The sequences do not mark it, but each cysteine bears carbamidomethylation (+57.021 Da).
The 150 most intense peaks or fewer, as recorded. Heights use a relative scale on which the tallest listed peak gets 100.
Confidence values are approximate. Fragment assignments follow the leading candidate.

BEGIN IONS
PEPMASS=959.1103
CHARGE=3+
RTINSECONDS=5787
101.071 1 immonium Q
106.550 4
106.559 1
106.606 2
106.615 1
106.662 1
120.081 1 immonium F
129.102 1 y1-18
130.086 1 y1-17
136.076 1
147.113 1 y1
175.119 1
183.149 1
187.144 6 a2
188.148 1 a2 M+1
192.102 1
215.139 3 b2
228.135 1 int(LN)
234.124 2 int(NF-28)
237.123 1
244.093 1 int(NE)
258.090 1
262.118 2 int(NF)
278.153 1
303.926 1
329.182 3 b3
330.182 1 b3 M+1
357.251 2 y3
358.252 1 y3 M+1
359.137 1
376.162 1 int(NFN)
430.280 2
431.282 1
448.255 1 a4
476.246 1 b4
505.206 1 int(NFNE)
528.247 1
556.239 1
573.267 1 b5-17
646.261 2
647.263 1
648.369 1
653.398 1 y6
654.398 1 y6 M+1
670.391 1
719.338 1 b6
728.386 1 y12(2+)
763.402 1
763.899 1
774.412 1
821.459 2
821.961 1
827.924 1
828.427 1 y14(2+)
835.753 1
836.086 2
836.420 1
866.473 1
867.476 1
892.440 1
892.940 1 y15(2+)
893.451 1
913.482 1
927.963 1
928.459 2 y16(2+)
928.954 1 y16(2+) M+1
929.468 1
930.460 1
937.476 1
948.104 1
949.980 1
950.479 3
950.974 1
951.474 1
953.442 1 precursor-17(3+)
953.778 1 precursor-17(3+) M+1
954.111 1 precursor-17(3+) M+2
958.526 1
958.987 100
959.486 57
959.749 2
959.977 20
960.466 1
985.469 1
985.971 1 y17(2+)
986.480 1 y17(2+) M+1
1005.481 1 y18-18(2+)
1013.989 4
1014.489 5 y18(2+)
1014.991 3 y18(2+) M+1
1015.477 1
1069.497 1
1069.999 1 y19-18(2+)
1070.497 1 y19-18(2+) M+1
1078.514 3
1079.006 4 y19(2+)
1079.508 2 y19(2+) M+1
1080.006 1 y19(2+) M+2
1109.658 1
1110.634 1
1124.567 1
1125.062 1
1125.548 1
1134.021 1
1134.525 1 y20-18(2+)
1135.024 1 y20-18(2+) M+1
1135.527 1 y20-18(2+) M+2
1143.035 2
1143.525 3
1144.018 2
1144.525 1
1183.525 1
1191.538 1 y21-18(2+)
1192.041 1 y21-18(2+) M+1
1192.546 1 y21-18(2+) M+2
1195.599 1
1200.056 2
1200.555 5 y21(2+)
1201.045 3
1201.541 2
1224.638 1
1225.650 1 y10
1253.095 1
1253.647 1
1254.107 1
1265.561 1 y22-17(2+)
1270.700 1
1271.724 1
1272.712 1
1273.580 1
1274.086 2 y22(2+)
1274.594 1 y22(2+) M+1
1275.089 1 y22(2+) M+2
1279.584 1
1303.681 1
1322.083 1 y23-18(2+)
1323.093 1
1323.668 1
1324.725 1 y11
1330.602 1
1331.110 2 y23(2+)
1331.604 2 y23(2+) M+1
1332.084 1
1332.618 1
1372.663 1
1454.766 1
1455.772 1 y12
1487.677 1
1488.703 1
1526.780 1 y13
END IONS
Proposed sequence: TLNFNEEGDAEEAMVDN(+0.98)WRPAQPLK (65%); else TLNFN(+0.98)EEGDAEEAMVDNWRPAQPLK (20%)
Protein match: Carbonic anhydrase 2 (Ca2, P00920); Species: Mus musculus; Measured neutral mass: 2874.309 Da

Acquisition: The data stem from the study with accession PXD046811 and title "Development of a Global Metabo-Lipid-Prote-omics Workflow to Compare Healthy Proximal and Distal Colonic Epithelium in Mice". In terms of species, the sample is from Mus musculus. Experimental condition: genotype: wild type; health: healthy. The peptides result from digestion with trypsin. Setup: Q Exactive HF-X, HCD.